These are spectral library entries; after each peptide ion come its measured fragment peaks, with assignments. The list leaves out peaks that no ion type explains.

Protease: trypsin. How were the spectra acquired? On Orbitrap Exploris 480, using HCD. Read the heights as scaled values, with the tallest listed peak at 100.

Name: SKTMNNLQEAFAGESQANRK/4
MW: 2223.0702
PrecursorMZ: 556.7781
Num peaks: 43
101.072 30 Q immonium
102.056 17 E immonium
104.054 10 M immonium
120.081 85 F immonium
129.103 59 y(1)-18
147.114 17 y(1)
173.093 10 int EA-28
191.119 32 int AF-28
201.088 18 int EA
216.136 23 b(2)
219.114 22 int AF
229.096 9 int NN
258.110 21 int QE
329.148 10 int QEA
330.146 20 b(6)-17^2
338.660 16 b(6)^2
352.199 15 y(6)^2
395.203 12 b(7)^2
417.257 9 y(3)
431.196 10 b(4)-17
445.230 59 y(8)^2
448.225 11 b(4)
480.749 89 y(9)^2
488.296 24 y(4)
554.285 88 y(10)^2
562.274 15 b(5)
589.804 68 y(11)^2
616.362 16 y(5)
645.318 33 y(12)-18^2
654.324 100 y(12)^2
659.286 47 b(6)-17
676.313 62 b(6)
703.388 60 y(6)
709.349 26 y(13)-18^2
709.844 90 y(13)-17^2
718.353 49 y(13)^2
789.399 20 b(7)
832.432 22 y(7)
889.455 91 y(8)
960.490 61 y(9)
1107.563 19 y(10)
1178.597 9 y(11)
1179.603 9 y(11) isotope
Match confidence: confident, 99%

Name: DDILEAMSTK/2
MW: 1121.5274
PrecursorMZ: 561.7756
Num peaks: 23
104.053 5 M immonium
129.103 41 y(1)-18
130.087 8 y(1)-17
147.114 9 y(1)
199.182 8 int IL-28
201.125 11 int DI-28
203.066 15 a(2)
227.178 6 int IL
229.118 4 int DI
231.062 35 b(2)
243.135 12 int LE
248.162 9 y(2)
314.174 8 int LEA
316.152 6 a(3)
335.195 20 y(3)
344.147 34 b(3)
466.232 14 y(4)
537.272 35 y(5)
648.303 10 y(6)-18
666.315 67 y(6)
761.390 4 y(7)-18
779.401 100 y(7)
892.486 15 y(8)
Match confidence: confident, 99%

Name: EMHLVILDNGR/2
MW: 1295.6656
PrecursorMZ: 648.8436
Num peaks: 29
102.056 3 a(1)
104.054 4 M immonium
110.072 44 H immonium
175.120 10 y(1)
223.157 9 int HL-28
232.143 3 y(2)
233.097 6 a(2)
251.152 16 int HL
269.108 3 int MH
346.185 25 y(3)
350.222 5 int HLV
380.141 27 b(3)-18
398.151 57 b(3)
461.214 9 y(4)
483.242 7 a(4)
493.222 14 b(4)-18
511.236 24 b(4)
518.802 43 y(9)^2
574.297 26 y(5)
584.317 8 y(10)^2
592.296 9 b(5)-18
610.304 14 b(5)
639.839 22 precursor-18^2
687.382 68 y(6)
705.381 3 b(6)-18
723.389 7 b(6)
786.452 100 y(7)
899.537 61 y(8)
1036.602 9 y(9)
Match confidence: confident, 99%

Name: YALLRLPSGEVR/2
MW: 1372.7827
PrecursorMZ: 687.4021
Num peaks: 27
102.056 5 E immonium
112.087 4 R-17 immonium
136.077 19 Y immonium
175.120 36 y(1)
187.072 4 int GE
207.114 12 a(2)
235.109 16 b(2)
257.164 6 y(2)-17
274.189 87 y(2)
348.194 12 b(3)
570.349 4 y(10)^2
617.379 11 b(5)
644.340 34 y(6)
678.400 20 precursor-18^2
678.897 22 precursor-17^2
713.448 4 b(6)-17
730.467 7 b(6)
757.429 23 y(7)
896.510 16 y(8)-17
971.571 6 b(9)
1009.593 17 y(9)-17
1072.623 16 a(10)
1100.619 100 b(10)
1122.677 6 y(10)-17
1171.693 7 a(11)
1193.705 5 y(11)-17
1199.689 19 b(11)
Match confidence: confident, 99%